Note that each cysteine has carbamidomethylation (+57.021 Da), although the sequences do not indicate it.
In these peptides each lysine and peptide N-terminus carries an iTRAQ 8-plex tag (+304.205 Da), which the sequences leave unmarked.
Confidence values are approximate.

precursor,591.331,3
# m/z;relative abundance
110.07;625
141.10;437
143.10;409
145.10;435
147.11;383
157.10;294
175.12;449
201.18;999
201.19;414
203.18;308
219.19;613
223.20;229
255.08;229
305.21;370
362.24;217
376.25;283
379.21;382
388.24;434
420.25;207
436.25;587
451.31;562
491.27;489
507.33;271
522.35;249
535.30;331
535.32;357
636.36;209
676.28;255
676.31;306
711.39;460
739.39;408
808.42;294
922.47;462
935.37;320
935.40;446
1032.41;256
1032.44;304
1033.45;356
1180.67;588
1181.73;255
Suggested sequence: MVTGDNINTAK [95%]
Modifications: only the fixed ones | Chemical formula: C61[13C]14H130N20[15N]2O24S | Cleavages seen: 6 of 10 | Neutral mass: 1770.971 Da | Residues the ladder does not order: G4-D5, I7-T9, A10-K11
Fragment ions: b1 (436.25); a2 (507.33); y2 (522.35); b2 (535.32); b3 (636.36); b5 (808.42); b6 (922.47)

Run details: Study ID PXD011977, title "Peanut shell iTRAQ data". The sample analysed here came from Arachis hypogaea. Experimental condition: run type: fraction series; material: shell; extract: high-pH reversed-phase peptide fraction; itraq channels: mixed treatment conditions. The proteins were cleaved with trypsin. Instrument of acquisition: TripleTOF 5600.